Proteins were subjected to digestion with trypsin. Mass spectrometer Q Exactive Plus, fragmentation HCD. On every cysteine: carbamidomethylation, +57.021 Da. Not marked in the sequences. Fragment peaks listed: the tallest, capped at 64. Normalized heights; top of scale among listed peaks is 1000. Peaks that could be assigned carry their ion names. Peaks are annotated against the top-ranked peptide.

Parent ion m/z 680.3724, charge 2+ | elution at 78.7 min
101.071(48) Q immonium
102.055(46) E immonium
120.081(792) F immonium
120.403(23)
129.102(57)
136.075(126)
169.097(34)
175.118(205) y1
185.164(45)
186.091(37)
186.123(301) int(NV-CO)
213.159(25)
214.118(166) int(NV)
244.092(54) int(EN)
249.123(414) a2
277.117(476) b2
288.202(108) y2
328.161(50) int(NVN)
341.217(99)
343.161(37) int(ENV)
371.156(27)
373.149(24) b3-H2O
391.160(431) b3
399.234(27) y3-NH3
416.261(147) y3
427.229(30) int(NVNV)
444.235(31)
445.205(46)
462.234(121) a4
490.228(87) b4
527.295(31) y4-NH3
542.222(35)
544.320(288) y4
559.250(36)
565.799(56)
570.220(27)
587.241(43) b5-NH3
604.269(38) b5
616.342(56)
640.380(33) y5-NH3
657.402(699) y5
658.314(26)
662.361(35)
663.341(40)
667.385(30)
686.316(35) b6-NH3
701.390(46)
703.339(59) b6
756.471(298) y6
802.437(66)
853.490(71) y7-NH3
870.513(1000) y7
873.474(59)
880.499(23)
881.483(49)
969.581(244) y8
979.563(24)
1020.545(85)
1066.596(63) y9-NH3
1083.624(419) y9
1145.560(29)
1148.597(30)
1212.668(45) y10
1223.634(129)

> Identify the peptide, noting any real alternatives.
1. FENVNVLQQLR (prob. 99%)
Probable second peptide in the scan: LVQFATGIENIR [z=2] - b2 213.159, b3 341.217, y6 701.390, y7 802.437, y8 873.474, y9 1020.545, y10 1148.597